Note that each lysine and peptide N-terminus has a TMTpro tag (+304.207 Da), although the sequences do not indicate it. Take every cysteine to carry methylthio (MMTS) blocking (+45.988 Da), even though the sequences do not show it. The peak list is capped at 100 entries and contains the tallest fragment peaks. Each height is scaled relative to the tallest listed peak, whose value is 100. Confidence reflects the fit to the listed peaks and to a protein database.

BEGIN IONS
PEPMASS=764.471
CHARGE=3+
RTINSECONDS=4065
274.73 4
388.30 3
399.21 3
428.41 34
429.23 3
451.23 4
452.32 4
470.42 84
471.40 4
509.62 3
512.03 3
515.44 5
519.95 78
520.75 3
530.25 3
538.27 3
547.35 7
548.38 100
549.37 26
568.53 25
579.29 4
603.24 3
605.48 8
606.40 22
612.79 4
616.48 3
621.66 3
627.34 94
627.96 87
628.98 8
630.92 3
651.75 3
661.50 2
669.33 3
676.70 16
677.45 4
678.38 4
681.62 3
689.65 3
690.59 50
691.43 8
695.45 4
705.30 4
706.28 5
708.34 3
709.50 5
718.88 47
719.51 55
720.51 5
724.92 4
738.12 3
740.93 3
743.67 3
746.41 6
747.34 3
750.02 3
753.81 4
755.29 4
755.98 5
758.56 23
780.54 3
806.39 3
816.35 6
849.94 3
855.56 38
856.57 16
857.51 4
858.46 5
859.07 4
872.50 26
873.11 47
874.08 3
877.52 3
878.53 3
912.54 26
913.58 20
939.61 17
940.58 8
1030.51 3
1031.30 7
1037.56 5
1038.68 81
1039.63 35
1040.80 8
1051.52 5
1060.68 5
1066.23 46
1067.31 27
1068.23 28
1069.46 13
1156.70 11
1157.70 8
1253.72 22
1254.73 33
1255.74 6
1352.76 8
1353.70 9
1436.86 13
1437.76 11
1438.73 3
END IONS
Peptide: SKDVPPFGPPIPK
Confidence: confident
Modifications: only the fixed ones; Explained intensity: 59%; Bonds covered: 9 of 12; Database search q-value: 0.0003; Protein: Signal-induced proliferation-associated 1-like protein 2 (SIPA1L2, Q9P2F8); Protein positions: 754-766; Stretches of unproven order: S1-D3, P6-F7
Interpreted peaks: y1 = 451.23 | y2 = 548.38 | y2++ = 274.73 | y3 = 661.50 | y4 = 758.56 | y5 = 855.56 | y5++ = 428.41 | y6 = 912.54 | y8 = 1156.70 | y9 = 1253.72 | y9++ = 627.34 | y10 = 1352.76 | y10++ = 676.70 | b3 = 939.61 | b3++ = 470.42 | b4 = 1038.68 | b4++ = 519.95 | b5++ = 568.53 | b7++ = 690.59 | b8 = 1436.86 | b8++ = 718.88 | b11++ = 872.50 | y2 13C = 549.37 | y5 13C = 856.57 | b3 13C = 940.58 | b4 13C = 1039.63 | y8 13C = 1157.70 | b8 13C = 1437.76

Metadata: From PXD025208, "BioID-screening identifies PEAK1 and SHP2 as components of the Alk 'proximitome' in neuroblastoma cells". Material from Homo sapiens was analysed. The study used BioID proximity labelling to identify proteins near the receptor tyrosine kinase ALK in neuroblastoma cells. Cells expressing inducible ALK-BirA* fusions were stimulated with ALKAL ligands with or without the ALK inhibitor lorlatinib. Biotinylated proteins were pulled down and quantified by TMT multiplexing. Experimental condition: strain: neuroblastoma cell line expressing inducible ALK-BirA*; material: cells; extract: streptavidin pull-down of biotinylated proteins. Protease for the digest: trypsin. Measured on Orbitrap Fusion Lumos (CID). Low-resolution MS/MS; allow 0.5 m/z on fragment masses.